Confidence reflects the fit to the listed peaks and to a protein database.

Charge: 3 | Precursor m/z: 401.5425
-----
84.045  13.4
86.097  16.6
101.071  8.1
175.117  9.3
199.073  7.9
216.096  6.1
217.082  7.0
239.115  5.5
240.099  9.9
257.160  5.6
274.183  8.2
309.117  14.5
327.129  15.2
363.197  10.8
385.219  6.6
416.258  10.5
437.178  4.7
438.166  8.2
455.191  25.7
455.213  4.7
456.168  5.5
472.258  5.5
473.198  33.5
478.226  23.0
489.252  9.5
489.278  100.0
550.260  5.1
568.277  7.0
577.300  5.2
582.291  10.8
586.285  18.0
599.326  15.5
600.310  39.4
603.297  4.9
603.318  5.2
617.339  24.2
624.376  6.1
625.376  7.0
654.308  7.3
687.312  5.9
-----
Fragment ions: 84.045 (immonium E-H2O), 86.097 (immonium L/I), 101.071 (a1), 175.117 (y1), 199.073 (int SE-H2O), 216.096 (int QS), 217.082 (int SE), 239.115 (b2-H2O), 240.099 (b2-NH3), 257.160 (y2-NH3), 274.183 (y2), 327.129 (b3-NH3), 385.219 (y3-NH3), 455.191 (b4-H2O), 456.168 (b4-NH3), 472.258 (y4-NH3), 473.198 (b4), 489.278 (y4), 568.277 (b5-H2O), 586.285 (b5), 599.326 (y5-H2O), 600.310 (y5-NH3), 617.339 (y5)
Suggested sequence: QQSELQSQVR (almost certain, 99%)
Modified residues: none
Elemental formula: C48H83N17O19
Theoretical neutral mass: 1201.6051 Da
Precursor mass error: +0.5 ppm
Explained intensity: 73%
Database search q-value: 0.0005
From protein: LIM and SH3 domain protein 1 (LASP1, Q14847)
Residues whose order the peaks leave open: Q1-E4, S7-Q8

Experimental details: The sample under study is from Homo sapiens. Digestion: trypsin. Instrument = TripleTOF 5600.